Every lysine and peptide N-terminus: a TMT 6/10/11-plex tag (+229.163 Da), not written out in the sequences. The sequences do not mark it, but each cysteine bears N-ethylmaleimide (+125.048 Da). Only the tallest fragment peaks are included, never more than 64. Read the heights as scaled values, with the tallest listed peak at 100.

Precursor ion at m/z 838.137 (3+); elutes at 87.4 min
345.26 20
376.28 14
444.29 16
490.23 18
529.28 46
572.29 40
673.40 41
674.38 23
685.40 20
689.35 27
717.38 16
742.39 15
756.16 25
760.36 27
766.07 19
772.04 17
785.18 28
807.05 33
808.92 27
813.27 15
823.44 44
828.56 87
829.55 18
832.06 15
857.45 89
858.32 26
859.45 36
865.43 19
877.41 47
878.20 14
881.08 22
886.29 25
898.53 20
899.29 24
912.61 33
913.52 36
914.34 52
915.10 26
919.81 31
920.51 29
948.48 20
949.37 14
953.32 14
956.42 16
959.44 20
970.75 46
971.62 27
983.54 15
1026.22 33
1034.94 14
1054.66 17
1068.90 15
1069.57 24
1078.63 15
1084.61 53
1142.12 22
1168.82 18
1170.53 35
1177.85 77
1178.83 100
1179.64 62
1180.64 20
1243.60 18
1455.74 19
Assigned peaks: 345.26 is b1, 376.28 is y1, 444.29 is b2, 529.28 is y6^2, 572.29 is b3, 673.40 is y4, 674.38 is y4 13C, 685.40 is b4, 742.39 is b5, 772.04 is y11^2, 828.56 is y12^2, 829.55 is y5, 832.06 is precursor-H2O^3, 857.45 is b6, 858.32 is b6 13C, 886.29 is y13^2, 914.34 is y14^2, 920.51 is b14^2, 1034.94 is y16^2, 1068.90 is b17^2, 1069.57 is b8, 1084.61 is y17^2, 1170.53 is b9, 1243.60 is y8, 1455.74 is b12
Matches:
  DVQIGDIVTVGECRPLSK	high
Mods: only the fixed ones
Monoisotopic mass: 2511.3773 Da
Precursor neutral mass: 2511.389 Da
Stretches of unproven order: G11-E12, P15-S17

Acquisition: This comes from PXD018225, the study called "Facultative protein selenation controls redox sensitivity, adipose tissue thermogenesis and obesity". The sample material stems from Mus musculus. Proteins were subjected to digestion with trypsin. The measurements used LTQ Orbitrap Velos as the mass spectrometer and CID for fragmentation. Low-resolution MS/MS; allow 0.5 m/z on fragment masses.